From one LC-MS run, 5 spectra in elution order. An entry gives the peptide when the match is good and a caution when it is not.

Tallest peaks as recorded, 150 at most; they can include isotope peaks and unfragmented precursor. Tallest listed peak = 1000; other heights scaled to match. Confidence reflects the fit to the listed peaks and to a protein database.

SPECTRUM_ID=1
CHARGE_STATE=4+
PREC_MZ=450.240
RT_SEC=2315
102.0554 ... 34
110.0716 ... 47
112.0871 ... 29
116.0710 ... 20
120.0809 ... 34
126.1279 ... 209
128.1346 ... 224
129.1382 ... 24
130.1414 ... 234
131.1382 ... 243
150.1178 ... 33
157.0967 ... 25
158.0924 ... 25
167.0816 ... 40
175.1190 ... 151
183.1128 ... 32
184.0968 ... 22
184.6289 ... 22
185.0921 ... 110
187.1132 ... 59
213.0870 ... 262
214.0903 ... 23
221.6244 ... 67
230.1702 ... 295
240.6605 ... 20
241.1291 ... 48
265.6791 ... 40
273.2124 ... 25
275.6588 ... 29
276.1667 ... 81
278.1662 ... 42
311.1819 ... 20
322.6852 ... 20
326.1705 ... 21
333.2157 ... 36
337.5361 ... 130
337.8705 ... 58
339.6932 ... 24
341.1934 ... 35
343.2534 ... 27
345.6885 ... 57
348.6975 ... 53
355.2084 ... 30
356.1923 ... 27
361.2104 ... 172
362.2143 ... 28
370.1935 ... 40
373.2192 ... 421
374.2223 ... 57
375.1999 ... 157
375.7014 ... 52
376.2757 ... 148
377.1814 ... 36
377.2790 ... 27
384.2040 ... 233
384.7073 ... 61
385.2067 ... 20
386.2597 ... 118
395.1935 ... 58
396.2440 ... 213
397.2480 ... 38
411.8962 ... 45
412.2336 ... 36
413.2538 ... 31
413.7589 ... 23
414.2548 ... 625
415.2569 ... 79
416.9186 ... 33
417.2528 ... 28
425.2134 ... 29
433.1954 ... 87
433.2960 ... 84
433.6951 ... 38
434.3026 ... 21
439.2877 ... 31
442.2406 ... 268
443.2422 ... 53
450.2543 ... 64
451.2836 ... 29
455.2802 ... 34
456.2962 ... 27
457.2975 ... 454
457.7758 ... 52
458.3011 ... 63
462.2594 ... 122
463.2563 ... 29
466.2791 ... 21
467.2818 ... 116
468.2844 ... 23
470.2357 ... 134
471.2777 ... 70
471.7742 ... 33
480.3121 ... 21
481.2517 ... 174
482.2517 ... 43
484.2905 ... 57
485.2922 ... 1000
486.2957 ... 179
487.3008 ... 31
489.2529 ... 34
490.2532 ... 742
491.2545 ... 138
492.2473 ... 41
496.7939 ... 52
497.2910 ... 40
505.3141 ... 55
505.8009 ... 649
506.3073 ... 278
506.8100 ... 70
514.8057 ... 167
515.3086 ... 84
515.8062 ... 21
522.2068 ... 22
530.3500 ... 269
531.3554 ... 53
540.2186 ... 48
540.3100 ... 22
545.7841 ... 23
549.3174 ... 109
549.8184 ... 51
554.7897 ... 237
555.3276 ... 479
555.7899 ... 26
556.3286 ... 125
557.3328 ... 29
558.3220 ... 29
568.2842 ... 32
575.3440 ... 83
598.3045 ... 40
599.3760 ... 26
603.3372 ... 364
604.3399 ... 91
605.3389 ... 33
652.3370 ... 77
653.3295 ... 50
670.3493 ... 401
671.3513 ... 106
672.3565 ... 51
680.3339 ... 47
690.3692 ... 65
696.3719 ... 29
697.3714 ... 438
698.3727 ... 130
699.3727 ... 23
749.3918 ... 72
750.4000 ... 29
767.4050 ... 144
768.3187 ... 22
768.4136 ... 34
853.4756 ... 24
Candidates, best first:
- (+229.16)-MELSPSRAS(+79.97)PGK(+229.16) | medium, 75%
- (+229.16)-MELSPS(+79.97)RASPGK(+229.16) | very low, 20%
Same sequence; the site is what is uncertain.
Protein match: Palmdelphin (Palmd, Q9JHU2) | Location: 367-378 | Species: Mus musculus
Fragment annotation for the leading candidate: 102.0554 imm(E) | 112.0871 imm(R-NH3) | 126.1279 reporter | 128.1346 reporter | 129.1382 reporter | 130.1414 reporter | 131.1382 reporter | 230.1702 tag ion | 265.6791 y3++ | 333.2157 a1+ | 341.1934 internal PSR | 361.2104 b1+ | 362.2143 b1+ isotope | 370.1935 y8+++ | 376.2757 y1+ | 377.2790 y1+ isotope | 385.2067 internal LSPS | 412.2336 internal PSRA | 433.2960 y2+ | 434.3026 y2+ isotope | 462.2594 a2+ | 490.2532 b2+ | 491.2545 b2+ isotope | 505.8009 y8-H3PO4++ | 506.3073 y8-H3PO4++ isotope | 506.8100 y8-H3PO4++ 2nd isotope | 530.3500 y3+ | 531.3554 y3+ isotope | 545.7841 y8-H2O++ | 549.3174 y9-H3PO4++ | 549.8184 y9-H3PO4++ isotope | 554.7897 y8++ | 575.3440 a3+ | 598.3045 y9++ | 599.3760 y4-H3PO4+ | 603.3372 b3+ | 604.3399 b3+ isotope | 605.3389 b3+ 2nd isotope | 690.3692 b4+

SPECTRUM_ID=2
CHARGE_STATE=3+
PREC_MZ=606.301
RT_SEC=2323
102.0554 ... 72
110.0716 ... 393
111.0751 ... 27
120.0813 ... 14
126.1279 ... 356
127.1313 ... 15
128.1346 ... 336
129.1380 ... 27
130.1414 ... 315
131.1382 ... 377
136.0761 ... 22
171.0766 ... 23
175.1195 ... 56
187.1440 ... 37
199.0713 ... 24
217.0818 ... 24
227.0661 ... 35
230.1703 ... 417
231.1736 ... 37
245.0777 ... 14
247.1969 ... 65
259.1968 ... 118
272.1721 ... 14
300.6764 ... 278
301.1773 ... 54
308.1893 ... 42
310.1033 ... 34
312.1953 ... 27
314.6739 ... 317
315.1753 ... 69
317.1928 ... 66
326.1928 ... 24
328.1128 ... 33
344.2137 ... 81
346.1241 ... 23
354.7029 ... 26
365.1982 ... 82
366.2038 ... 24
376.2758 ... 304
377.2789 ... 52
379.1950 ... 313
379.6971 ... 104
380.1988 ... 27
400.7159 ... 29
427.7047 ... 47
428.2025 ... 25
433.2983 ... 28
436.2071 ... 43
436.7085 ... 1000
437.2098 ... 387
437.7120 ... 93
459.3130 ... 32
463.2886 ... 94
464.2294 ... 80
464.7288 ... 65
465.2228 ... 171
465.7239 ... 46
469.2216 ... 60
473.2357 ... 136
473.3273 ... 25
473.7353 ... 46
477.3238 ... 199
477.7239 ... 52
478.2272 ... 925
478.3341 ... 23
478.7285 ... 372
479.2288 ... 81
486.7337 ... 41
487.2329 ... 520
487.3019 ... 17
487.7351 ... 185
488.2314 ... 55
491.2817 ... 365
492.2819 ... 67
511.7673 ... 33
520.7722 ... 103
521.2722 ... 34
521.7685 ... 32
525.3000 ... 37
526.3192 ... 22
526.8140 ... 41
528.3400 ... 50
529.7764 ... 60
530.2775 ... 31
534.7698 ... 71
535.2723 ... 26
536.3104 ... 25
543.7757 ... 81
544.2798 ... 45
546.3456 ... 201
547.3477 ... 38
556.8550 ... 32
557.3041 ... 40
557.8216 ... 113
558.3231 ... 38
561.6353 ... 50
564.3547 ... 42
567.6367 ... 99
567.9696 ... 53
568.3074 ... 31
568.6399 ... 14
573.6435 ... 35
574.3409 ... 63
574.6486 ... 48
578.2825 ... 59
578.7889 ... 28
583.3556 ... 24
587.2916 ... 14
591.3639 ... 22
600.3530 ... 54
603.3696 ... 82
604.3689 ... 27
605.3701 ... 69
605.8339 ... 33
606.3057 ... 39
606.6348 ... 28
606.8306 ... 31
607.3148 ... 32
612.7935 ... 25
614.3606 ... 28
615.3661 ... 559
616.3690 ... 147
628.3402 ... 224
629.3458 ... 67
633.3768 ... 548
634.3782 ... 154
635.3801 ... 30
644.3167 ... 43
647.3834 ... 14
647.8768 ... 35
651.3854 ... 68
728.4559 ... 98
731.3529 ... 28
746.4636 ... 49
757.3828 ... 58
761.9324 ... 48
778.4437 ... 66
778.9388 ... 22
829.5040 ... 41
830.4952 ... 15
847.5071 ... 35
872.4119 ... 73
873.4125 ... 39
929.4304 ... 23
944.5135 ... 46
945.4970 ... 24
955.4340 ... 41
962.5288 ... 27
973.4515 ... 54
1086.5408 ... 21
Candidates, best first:
- (+229.16)-NFHEDTLSS(+79.97)TK(+229.16) | medium, 65%
- (+229.16)-NFHEDTLS(+79.97)STK(+229.16) | very low, 35%
Same sequence; the site is what is uncertain.
Protein match: Alpha-1B adrenergic receptor (Adra1b, P97717) | Location: 258-268 | Species: Mus musculus
Fragment annotation for the leading candidate: 102.0554 imm(E) | 110.0716 imm(H) | 111.0751 imm(H) isotope | 120.0813 imm(F) | 126.1279 reporter | 127.1313 reporter | 128.1346 reporter | 129.1380 reporter | 130.1414 reporter | 131.1382 reporter | 199.0713 internal DT-H2O | 217.0818 internal DT | 227.0661 internal ED-H2O | 230.1703 tag ion | 231.1736 tag ion isotope | 245.0777 internal ED | 314.6739 b3++ | 315.1753 b3++ isotope | 317.1928 y4-H3PO4++ | 328.1128 internal EDT-H2O | 344.2137 b1+ | 346.1241 internal EDT | 376.2758 y1+ | 377.2789 y1+ isotope | 379.1950 b4++ | 379.6971 b4++ isotope | 380.1988 b4++ 2nd isotope | 427.7047 b5-H2O++ | 428.2025 b5-H2O++ isotope | 436.7085 b5++ | 437.2098 b5++ isotope | 437.7120 b5++ 2nd isotope | 459.3130 y2-H2O+ | 463.2886 a2+ | 477.3238 y2+ | 478.2272 b6-H2O++ | 478.7285 b6-H2O++ isotope | 479.2288 b6-H2O++ 2nd isotope | 487.2329 b6++ | 487.7351 b6++ isotope | 491.2817 b2+ | 492.2819 b2+ isotope | 534.7698 b7-H2O++ | 535.2723 b7-H2O++ isotope | 543.7757 b7++ | 544.2798 b7++ isotope | 546.3456 y3-H3PO4+ | 547.3477 y3-H3PO4+ isotope | 573.6435 prec-H3PO4+++ | 578.2825 b8-H2O++ | 578.7889 b8-H2O++ isotope | 587.2916 b8++ | 628.3402 b3+ | 629.3458 b3+ isotope | 633.3768 y4-H3PO4+ | 634.3782 y4-H3PO4+ isotope | 635.3801 y4-H3PO4+ 2nd isotope | 644.3167 y3+ | 731.3529 y4+ | 746.4636 y5-H3PO4+ | 757.3828 b4+ | 847.5071 y6-H3PO4+ | 872.4119 b5+ | 873.4125 b5+ isotope | 962.5288 y7-H3PO4+ | 973.4515 b6+ | 1086.5408 b7+

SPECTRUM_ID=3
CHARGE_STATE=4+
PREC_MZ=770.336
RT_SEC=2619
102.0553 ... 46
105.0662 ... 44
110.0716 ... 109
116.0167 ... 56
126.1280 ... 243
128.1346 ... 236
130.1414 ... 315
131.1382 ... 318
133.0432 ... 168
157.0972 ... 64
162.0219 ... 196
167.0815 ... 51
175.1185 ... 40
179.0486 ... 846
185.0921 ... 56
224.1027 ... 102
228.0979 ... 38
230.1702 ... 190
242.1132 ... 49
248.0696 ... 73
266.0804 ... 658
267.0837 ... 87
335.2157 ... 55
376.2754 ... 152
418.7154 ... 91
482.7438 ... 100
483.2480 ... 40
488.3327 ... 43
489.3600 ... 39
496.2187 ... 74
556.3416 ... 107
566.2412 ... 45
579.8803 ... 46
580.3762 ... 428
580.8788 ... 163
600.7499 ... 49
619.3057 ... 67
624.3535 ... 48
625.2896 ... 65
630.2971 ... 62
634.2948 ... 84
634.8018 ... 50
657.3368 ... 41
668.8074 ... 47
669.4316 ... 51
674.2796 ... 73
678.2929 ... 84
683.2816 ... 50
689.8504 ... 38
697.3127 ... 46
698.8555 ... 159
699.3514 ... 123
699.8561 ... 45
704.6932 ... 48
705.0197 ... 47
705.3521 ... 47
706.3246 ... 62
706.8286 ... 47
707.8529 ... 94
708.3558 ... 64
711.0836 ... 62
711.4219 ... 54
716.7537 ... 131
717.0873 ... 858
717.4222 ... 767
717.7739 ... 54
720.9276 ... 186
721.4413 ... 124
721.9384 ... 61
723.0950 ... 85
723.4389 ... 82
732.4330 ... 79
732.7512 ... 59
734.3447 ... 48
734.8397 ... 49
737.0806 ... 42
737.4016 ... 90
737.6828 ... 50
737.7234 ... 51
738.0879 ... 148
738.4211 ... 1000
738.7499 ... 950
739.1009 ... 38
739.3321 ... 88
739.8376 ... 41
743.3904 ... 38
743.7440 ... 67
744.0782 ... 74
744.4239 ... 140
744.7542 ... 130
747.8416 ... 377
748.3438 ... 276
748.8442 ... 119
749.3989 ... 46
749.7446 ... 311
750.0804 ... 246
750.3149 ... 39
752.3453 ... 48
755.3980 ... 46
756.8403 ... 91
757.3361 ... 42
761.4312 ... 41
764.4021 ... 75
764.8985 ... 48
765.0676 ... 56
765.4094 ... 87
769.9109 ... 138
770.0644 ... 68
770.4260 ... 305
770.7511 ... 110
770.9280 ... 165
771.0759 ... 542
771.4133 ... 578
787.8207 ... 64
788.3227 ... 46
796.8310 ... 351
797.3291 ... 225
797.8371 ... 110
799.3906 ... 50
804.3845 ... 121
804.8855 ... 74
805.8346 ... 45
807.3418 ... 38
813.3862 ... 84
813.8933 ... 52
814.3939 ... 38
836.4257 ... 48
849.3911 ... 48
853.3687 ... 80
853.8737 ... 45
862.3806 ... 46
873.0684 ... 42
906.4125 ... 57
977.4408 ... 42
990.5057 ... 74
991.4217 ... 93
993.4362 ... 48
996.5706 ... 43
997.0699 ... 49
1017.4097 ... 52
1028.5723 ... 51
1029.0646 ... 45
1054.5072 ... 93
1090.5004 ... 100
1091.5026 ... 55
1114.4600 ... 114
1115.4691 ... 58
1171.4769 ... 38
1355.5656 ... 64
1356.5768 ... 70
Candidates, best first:
- (+229.16)-S(+79.97)RTLS(+79.97)QSSESGTLPSGPPGHTMEVSC(+57.02) | low, 45%
- (+229.16)-SRT(+79.97)LS(+79.97)QSSESGTLPSGPPGHTMEVSC(+57.02) | low, 40%
Same sequence; the site is what is uncertain.
Protein match: Protein NDRG2 (Ndrg2, Q9QYG0) | Location: 346-371 | Species: Mus musculus
Fragment annotation for the leading candidate: 102.0553 imm(E) | 110.0716 imm(H) | 126.1280 reporter | 128.1346 reporter | 130.1414 reporter | 131.1382 reporter | 133.0432 imm(C(cam)) | 179.0486 y1+ | 224.1027 internal PSG-H2O | 230.1702 tag ion | 242.1132 internal PSG | 248.0696 y2-H2O+ | 266.0804 y2+ | 267.0837 y2+ isotope | 335.2157 b4-H3PO4++ | 418.7154 b5-H3PO4++ | 482.7438 b6-H3PO4++ | 483.2480 b6-H3PO4++ isotope | 556.3416 b3-H3PO4+ | 566.2412 b7-H2O++ | 634.2948 b9-H3PO4++ | 634.8018 b9-H3PO4++ isotope | 669.4316 b4-H3PO4+ | 674.2796 b9-H2O++ | 678.2929 y13++ | 683.2816 b9++ | 706.3246 b11-H3PO4++ | 706.8286 b11-H3PO4++ isotope | 734.8397 y14++ | 749.3989 b4-H2O+ | 756.8403 b12-H3PO4++ | 757.3361 b12-H3PO4++ isotope | 796.8310 b12-H2O++ | 797.3291 b12-H2O++ isotope | 797.8371 b12-H2O++ 2nd isotope | 805.8346 b12++ | 813.3862 b13-H3PO4++ | 813.8933 b13-H3PO4++ isotope | 814.3939 b13-H3PO4++ 2nd isotope | 836.4257 b5-H3PO4+ | 853.3687 b13-H2O++ | 853.8737 b13-H2O++ isotope | 862.3806 b13++ | 1017.4097 y9+ | 1114.4600 y10+ | 1115.4691 y10+ isotope | 1171.4769 y11+ | 1355.5656 y13+ | 1356.5768 y13+ isotope

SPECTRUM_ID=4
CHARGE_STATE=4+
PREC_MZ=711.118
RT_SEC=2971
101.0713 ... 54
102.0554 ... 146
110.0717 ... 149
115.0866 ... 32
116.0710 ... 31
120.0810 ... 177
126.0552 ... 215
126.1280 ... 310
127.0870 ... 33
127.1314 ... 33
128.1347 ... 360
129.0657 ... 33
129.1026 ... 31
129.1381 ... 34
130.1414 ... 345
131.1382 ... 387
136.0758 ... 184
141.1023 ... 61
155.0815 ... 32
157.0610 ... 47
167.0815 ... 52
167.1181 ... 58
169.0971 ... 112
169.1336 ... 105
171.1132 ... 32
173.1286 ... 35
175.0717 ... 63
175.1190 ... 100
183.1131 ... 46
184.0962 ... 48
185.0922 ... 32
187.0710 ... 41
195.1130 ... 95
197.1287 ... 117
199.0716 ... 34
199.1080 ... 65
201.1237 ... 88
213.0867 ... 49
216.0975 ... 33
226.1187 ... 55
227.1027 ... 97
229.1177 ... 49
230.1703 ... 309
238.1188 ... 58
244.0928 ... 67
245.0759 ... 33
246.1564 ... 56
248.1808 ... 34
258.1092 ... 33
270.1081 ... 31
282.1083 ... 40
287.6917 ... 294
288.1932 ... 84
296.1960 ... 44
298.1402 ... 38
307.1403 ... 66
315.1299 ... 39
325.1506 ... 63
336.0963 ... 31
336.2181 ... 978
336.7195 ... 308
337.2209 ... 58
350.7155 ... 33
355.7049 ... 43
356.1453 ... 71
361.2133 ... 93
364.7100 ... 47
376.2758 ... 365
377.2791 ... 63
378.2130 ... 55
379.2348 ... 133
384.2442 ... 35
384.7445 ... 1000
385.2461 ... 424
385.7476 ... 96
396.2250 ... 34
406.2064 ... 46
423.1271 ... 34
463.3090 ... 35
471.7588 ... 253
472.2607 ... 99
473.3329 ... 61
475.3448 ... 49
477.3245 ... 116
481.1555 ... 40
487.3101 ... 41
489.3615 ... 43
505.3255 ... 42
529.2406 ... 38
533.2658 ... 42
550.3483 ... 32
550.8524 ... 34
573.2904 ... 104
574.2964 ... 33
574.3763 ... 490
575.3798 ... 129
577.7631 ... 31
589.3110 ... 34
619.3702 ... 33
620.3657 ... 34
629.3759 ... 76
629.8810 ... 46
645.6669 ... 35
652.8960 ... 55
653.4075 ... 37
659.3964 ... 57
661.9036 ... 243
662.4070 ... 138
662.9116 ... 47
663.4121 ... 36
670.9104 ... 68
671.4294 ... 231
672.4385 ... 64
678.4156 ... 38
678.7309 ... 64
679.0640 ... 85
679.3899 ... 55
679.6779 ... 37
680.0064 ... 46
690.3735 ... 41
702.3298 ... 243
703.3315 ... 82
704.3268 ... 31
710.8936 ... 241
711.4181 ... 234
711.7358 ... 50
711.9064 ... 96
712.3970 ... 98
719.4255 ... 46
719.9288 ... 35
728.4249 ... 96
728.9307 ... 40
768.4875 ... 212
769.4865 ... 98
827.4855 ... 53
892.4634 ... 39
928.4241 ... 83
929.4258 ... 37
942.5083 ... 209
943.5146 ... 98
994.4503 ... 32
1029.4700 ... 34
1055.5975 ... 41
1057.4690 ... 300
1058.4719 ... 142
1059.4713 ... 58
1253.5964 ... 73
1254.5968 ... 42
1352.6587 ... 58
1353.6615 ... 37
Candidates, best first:
- (+229.16)-MPDEPEEPVVTVSS(+79.97)PAVPPPTK(+229.16) | medium, 75%
- (+229.16)-MPDEPEEPVVTVS(+79.97)SPAVPPPTK(+229.16) | very low, 20%
- (+229.16)-MPDEPEEPVVT(+79.97)VSSPAVPPPTK(+229.16) | very low, 5%
Same sequence; the site is what is uncertain.
Protein match: Bromodomain-containing protein 4 (Brd4, Q9ESU6) | Location: 458-479 | Species: Mus musculus
Fragment annotation for the leading candidate: 102.0554 imm(E) | 126.1280 reporter | 127.1314 reporter | 128.1347 reporter | 129.1381 reporter | 130.1414 reporter | 131.1382 reporter | 141.1023 internal PA-CO | 167.1181 internal PP-CO | 169.0971 internal PA | 169.1336 internal PV-CO | 171.1132 internal AV | 173.1286 internal VT-CO | 183.1131 internal VT-H2O | 185.0922 internal PD-CO | 195.1130 internal PP | 197.1287 internal PV | 199.1080 internal PT | 201.1237 internal VT | 213.0867 internal PD | 227.1027 internal EP | 230.1703 tag ion | 245.0759 internal DE | 287.6917 y3++ | 288.1932 y3++ isotope | 296.1960 internal PVV | 336.0963 internal S(+79.97)PA | 336.2181 y4++ | 336.7195 y4++ isotope | 337.2209 y4++ 2nd isotope | 356.1453 internal EPE | 361.2133 b1+ | 376.2758 y1+ | 377.2791 y1+ isotope | 384.7445 y5++ | 385.2461 y5++ isotope | 385.7476 y5++ 2nd isotope | 423.1271 internal SS(+79.97)PA | 477.3245 y2+ | 573.2904 b3+ | 574.2964 b3+ isotope | 574.3763 y3+ | 575.3798 y3+ isotope | 671.4294 y4+ | 672.4385 y4+ isotope | 702.3298 b4+ | 703.3315 b4+ isotope | 768.4875 y5+ | 769.4865 y5+ isotope | 928.4241 b6+ | 929.4258 b6+ isotope | 1029.4700 a7+ | 1057.4690 b7+ | 1058.4719 b7+ isotope | 1059.4713 b7+ 2nd isotope | 1253.5964 b9+ | 1254.5968 b9+ isotope | 1352.6587 b10+ | 1353.6615 b10+ isotope

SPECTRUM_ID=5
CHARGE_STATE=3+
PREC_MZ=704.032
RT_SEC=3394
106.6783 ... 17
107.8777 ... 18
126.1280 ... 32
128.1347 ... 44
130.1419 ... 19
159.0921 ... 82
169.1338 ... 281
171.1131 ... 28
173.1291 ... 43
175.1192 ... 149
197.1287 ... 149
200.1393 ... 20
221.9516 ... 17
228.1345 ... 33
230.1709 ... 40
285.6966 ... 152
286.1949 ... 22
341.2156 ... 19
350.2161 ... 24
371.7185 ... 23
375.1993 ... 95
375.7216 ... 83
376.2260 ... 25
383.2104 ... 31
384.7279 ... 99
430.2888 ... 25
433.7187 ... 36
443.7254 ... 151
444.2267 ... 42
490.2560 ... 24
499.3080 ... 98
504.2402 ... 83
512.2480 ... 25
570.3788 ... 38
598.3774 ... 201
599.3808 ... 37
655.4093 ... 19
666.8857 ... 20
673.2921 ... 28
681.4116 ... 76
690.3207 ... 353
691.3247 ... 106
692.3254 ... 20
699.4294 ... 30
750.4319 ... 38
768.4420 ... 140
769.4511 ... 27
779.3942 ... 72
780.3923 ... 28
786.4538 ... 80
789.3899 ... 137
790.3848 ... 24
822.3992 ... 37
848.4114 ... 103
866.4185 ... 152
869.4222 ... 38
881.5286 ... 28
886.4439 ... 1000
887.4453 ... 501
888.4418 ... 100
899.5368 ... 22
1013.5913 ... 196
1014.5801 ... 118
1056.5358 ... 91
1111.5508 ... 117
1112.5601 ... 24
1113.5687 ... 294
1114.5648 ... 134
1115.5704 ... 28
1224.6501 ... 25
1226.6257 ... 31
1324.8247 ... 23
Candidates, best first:
- (+229.16)-SLS(+79.97)VTSLGGLPVWEAER | fairly high, 95%
Molecular formula: C88[13C]4H150N22[15N]O31P | Monoisotopic mass: 2109.0710 Da | Protein match: Glycogen [starch] synthase, liver (Gys2, Q8VCB3) | Location: 6-22 | Species: Mus musculus
Fragment annotation: 126.1280 reporter | 128.1347 reporter | 130.1419 reporter | 159.0921 imm(W) | 169.1338 internal PV-CO | 171.1131 internal LG | 175.1192 y1+ | 197.1287 internal PV | 228.1345 internal LGG | 230.1709 tag ion | 375.1993 y3+ | 383.2104 internal PVW | 430.2888 b2+ | 443.7254 y7++ | 444.2267 y7++ isotope | 499.3080 b3-H3PO4+ | 504.2402 y4+ | 512.2480 internal PVWE | 598.3774 b4-H3PO4+ | 599.3808 b4-H3PO4+ isotope | 673.2921 y5-NH3+ | 690.3207 y5+ | 691.3247 y5+ isotope | 692.3254 y5+ 2nd isotope | 699.4294 b5-H3PO4+ | 779.3942 b5-H2O+ | 780.3923 b5-H2O+ isotope | 786.4538 b6-H3PO4+ | 789.3899 y6+ | 866.4185 b6-H2O+ | 869.4222 y7-NH3+ | 886.4439 y7+ | 887.4453 y7+ isotope | 888.4418 y7+ 2nd isotope | 899.5368 b7-H3PO4+ | 1013.5913 b9-H3PO4+ | 1113.5687 y10+ | 1114.5648 y10+ isotope | 1115.5704 y10+ 2nd isotope | 1224.6501 b10+

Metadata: Source species: Mus musculus. The study maps protein phosphorylation in mouse liver at day 5 after partial hepatectomy, the termination phase of liver regeneration. It compares this with control liver. Samples were TMT-labelled and pooled, fractionated by high-pH reverse-phase chromatography, and phosphopeptides were enriched before LC-MS/MS. Liver lysed in 8 M urea, reduced, alkylated and trypsin-digested. Peptides TMT-labelled and pooled, fractionated by high-pH reverse-phase HPLC into 12 fractions, IMAC phosphopeptide enrichment, then LC-MS/MS on a Q Exactive Plus. Recorded for this sample: material: liver; extract: phosphopeptides (IMAC enrichment). Peptides were produced with trypsin as the protease. The peptide ions were fragmented by HCD; the mass spectrometer was Q Exactive Plus.